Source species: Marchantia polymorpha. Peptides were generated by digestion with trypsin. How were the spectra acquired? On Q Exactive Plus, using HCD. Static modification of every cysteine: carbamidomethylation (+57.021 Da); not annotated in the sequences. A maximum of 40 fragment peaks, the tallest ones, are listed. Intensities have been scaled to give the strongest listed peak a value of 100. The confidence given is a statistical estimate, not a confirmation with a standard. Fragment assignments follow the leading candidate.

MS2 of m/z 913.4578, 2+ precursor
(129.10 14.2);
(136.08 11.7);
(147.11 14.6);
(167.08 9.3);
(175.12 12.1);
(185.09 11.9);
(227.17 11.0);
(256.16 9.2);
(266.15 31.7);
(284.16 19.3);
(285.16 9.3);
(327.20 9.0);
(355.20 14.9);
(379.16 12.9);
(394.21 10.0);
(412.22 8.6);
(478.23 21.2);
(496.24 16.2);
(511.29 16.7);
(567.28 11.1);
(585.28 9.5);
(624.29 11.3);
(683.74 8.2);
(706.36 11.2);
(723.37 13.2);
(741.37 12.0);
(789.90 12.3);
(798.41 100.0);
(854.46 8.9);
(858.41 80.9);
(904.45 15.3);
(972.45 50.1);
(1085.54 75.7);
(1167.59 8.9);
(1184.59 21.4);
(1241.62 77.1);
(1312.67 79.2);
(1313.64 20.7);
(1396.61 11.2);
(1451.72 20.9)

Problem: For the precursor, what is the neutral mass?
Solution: Neutral mass = 2 × (m/z − 1.00728) = 1824.901 Da.

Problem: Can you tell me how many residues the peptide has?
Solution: Its length is 18 residues.

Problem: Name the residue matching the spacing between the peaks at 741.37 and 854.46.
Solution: They sit 113.09 apart, and that matches leucine or isoleucine (L/I) (residue mass 113.08).

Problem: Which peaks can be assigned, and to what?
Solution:
  147.11 y1+ +K
  858.41 y8+
  972.45 y9+ +N
  1085.54 y10+ +I
  1184.59 y11+ +V
  1241.62 y12+ +G
  1312.67 y13+ +A
  706.36 y14++ +V
  798.41 y16++ +PS
  585.28 b6+
  741.37 b8+ +GV
  854.46 b9+ +I
  129.10 y1-H2O+
  1167.59 y11-NH3+
  789.90 y16-NH3++
  496.24 b5-H2O+
  567.28 b6-H2O+
  624.29 b7-H2O+
  723.37 b8-H2O+
  904.45 prec-H2O++
  167.08 internal PS-H2O
  185.09 internal PS
  266.15 internal PSV-H2O
  284.16 internal PSV
  327.20 internal VIN
  355.20 internal PSVA
  412.22 internal PSVAG
  511.29 internal PSVAGV

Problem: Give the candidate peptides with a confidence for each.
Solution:
#1 ETPSVAGVINPGSEGFHK	0.99

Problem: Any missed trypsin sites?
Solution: None present.

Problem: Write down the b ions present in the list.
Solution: b6, b8 and b9.

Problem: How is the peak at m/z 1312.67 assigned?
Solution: The peak at m/z 1312.67 belongs to y13+, i.e. the last 13 residues (AGVINPGSEGFHK), charge 1+.